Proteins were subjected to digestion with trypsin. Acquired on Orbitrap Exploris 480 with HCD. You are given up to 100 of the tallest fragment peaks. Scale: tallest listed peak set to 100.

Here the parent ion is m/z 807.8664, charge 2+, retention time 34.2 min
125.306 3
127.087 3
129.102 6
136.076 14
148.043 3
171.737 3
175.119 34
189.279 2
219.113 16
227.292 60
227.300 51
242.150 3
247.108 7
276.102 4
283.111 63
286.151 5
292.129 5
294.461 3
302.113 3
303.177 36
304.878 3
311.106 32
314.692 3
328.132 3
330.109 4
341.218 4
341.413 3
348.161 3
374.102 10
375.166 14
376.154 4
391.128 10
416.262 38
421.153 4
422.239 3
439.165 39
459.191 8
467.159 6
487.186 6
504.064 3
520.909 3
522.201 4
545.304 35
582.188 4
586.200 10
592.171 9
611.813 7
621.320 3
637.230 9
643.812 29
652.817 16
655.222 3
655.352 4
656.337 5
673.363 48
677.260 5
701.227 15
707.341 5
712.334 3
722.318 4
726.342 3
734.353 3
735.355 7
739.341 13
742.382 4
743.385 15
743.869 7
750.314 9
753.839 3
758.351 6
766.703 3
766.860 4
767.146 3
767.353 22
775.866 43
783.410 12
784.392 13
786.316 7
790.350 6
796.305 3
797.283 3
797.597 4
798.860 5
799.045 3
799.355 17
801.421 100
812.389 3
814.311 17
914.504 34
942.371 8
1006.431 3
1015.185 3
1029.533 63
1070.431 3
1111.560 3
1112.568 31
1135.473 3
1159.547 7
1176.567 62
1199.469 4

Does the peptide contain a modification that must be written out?
Yes, the peptide bears oxidation on M1 and oxidation on M4.

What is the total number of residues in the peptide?
12 amino acid residues.

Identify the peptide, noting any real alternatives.
M[+15.9949]YQM[+15.9949]DIQQELQR - near certain

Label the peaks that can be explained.
m/z 136.076: imm. Y
m/z 175.119: y1
m/z 242.150: int(IQ)
m/z 247.108: b2-CH4SO
m/z 276.102: int(QM[+15.9949])
m/z 283.111: a2
m/z 286.151: y2-NH3
m/z 292.129: int(YQ)
m/z 303.177: y2
m/z 311.106: b2
m/z 375.166: b3-CH4SO
m/z 376.154: int(M[+15.9949]DI)
m/z 391.128: int(QM[+15.9949]D)
m/z 416.262: y3
m/z 421.153: b3-H2O
m/z 439.165: b3
m/z 522.201: b4-CH4SO
m/z 545.304: y4
m/z 586.200: b4
m/z 637.230: b5-CH4SO
m/z 643.812: y10-H2O²⁺
m/z 652.817: y10²⁺
m/z 655.352: y5-H2O
m/z 656.337: y5-NH3
m/z 673.363: y5
m/z 701.227: b5
m/z 734.353: y11²⁺
m/z 750.314: b6-CH4SO
m/z 775.866: prec-CH4SO²⁺
m/z 783.410: y6-H2O
m/z 784.392: y6-NH3
m/z 786.316: a6
m/z 796.305: b6-H2O
m/z 797.283: b6-NH3
m/z 798.860: prec-H2O²⁺
m/z 799.355: prec-NH3²⁺
m/z 801.421: y6
m/z 814.311: b6
m/z 914.504: y7
m/z 942.371: b7
m/z 1006.431: b8-CH4SO
m/z 1029.533: y8
m/z 1070.431: b8
m/z 1112.568: y9-CH4SO
m/z 1135.473: b9-CH4SO
m/z 1159.547: y9-NH3
m/z 1176.567: y9
m/z 1199.469: b9

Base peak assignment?
The ion y6 accounts for m/z 801.421: the last 6 residues (QQELQR), charge 1+.

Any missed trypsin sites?
The peptide contains none.

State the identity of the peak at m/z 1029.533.
m/z 1029.533 is identified as y8, representing the last 8 residues (DIQQELQR), charge 1+.